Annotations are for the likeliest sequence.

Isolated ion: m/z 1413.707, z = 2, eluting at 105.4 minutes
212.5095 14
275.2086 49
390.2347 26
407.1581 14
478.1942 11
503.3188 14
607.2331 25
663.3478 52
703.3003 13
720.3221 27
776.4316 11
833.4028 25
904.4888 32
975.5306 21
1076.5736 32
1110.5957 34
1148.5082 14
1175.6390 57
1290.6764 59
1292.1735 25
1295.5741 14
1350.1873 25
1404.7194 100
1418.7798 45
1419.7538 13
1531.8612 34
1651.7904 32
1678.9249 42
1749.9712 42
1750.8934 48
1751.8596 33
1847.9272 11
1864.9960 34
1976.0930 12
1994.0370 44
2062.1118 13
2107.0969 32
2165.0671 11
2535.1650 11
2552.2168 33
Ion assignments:
275.2086,y2
390.2347,y3
407.1581,b3
478.1942,b4
503.3188,y4
607.2331,b5
663.3478,y5
703.3003,b6-NH3
720.3221,b6
776.4316,y6
833.4028,b7
904.4888,y7
975.5306,y8
1076.5736,y9
1110.5957,y19^2
1148.5082,b10
1175.6390,y10
1290.6764,y11
1292.1735,y22^2
1295.5741,b11
1404.7194,prec-H2O^2
1418.7798,y12
1531.8612,y13
1651.7904,b14
1678.9249,y14
1749.9712,y15
1847.9272,y16-NH3
1864.9960,y16
1994.0370,y17
2107.0969,y18
2535.1650,b22-NH3
2552.2168,b22
Best hit: ENYAELLEDAFLKN(+0.98)VTAQIC(+57.02)IDKK (0.90)
Share of listed intensity explained: 86%
Backbone bonds with an ion: 21 of 23
Precursor neutral mass: 2825.399 Da

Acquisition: Species: Homo sapiens. Conditions of this sample: material: lung tissue; clinical group: adjacent non-malignant lung tissue; method: nanoLC-MS/MS, Q Exactive Plus, data-dependent, label-free. Digestion: trypsin. Fragmentation | HCD.